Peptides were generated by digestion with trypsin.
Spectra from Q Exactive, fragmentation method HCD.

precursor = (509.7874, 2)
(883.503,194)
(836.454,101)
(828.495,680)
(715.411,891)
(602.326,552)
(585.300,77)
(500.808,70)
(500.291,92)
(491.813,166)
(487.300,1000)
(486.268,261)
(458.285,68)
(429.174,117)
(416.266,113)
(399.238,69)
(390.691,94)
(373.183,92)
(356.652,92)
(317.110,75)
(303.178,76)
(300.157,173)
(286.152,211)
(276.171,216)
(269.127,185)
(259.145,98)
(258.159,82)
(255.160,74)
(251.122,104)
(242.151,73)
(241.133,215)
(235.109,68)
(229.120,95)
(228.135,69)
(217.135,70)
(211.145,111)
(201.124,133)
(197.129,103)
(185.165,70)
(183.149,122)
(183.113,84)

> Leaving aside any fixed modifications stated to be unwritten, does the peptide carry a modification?
Yes, list carbamylation on the N-terminus.

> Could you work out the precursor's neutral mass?
The value is 1017.560 Da, the product of (m/z − 1.00728) and 2.

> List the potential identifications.
  (carb)-FLIDAQLR [probable]

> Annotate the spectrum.
201.124 is ID-CO internal | 229.120 is ID internal | 242.151 is QL internal | 276.171 is a2 | 300.157 is IDA internal | 399.238 is b3-H2O | 416.266 is y3 | 487.300 is y4 | 585.300 is b5-H2O | 602.326 is y5 | 715.411 is y6 | 828.495 is y7

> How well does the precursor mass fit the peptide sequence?
The m/z calculates to 509.7876, so the error is -0.5 ppm.

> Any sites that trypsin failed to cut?
None present.

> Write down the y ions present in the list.
y3, y4, y5, y6 and y7.